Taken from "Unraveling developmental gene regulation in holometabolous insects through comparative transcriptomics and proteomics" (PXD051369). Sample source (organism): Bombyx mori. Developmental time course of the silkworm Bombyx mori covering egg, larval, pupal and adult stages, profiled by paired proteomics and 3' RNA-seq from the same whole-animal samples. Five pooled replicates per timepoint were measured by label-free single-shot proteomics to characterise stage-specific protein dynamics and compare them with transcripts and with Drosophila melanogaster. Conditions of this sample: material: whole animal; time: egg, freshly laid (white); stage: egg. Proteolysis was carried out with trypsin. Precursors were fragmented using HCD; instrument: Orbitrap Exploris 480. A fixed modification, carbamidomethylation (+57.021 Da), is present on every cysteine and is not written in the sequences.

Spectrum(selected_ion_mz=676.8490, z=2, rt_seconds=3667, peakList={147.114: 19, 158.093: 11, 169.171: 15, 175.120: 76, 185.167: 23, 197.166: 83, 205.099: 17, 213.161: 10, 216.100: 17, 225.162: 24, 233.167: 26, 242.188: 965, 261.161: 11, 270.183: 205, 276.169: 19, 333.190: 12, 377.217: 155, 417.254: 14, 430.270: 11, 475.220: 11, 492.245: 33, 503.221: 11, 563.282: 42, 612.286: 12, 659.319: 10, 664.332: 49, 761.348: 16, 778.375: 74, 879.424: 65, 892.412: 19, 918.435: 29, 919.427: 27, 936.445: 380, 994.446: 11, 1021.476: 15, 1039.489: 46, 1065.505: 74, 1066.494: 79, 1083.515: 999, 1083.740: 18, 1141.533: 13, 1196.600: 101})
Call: (+43.01)-IIFGTNTADTTR, probability 80%
Precursor neutral mass: 1351.683 Da
Peak annotations: 158.093 (y1-NH3), 175.120 (y1), 205.099 (internal-FG), 216.100 (internal-TN), 233.167 (internal-IF-CO), 242.188 (a2), 261.161 (internal-IF), 270.183 (b2), 276.169 (y2), 377.217 (y3), 417.254 (b3), 475.220 (y4-NH3), 492.245 (y4), 563.282 (y5), 664.332 (y6), 761.348 (y7-NH3), 778.375 (y7), 879.424 (y8), 918.435 (y9-H2O), 919.427 (y9-NH3), 936.445 (y9), 1065.505 (y10-H2O), 1066.494 (y10-NH3), 1083.515 (y10), 1196.600 (y11)